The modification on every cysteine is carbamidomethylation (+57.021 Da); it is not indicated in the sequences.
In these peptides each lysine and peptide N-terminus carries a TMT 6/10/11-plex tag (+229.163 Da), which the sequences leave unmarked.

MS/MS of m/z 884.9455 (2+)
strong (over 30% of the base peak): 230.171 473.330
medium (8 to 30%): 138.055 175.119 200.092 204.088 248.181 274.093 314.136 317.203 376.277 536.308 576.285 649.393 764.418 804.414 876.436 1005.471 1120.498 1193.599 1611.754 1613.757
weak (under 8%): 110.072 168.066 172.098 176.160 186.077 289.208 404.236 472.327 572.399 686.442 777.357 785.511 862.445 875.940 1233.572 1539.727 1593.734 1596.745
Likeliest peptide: SSGDSNLDDICK
Confidence: 99%
Elemental formula: C66[13C]8H123N17[15N]2O28S
Calculated monoisotopic mass: 1767.8715 Da
Intensity explained: 49%
Cleavages seen: 8 of 11
From protein: WASH complex subunit 5 (WASHC5, A0A669EQA2)
Location: 177-188
Species: Oreochromis niloticus
Neutral mass: 1767.876 Da
Order taken from the database: G3-D4, S5-N6, L7-D8
Ion assignments: 230.171 -> tag ion; 289.208 -> a1; 317.203 -> b1; 376.277 -> y1; 404.236 -> b2; 536.308 -> y2; 576.285 -> b4; 649.393 -> y3; 764.418 -> y4; 777.357 -> b6; 875.940 -> precursor-H2O^2; 876.436 -> precursor-NH3^2; 1005.471 -> b8; 1120.498 -> b9; 1193.599 -> y8; 1233.572 -> b10

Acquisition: Species sampled: Oreochromis niloticus niloticus. Experimental condition: fraction: 5. Peptides were generated by digestion with trypsin. MS/MS on Q Exactive, fragmentation by HCD.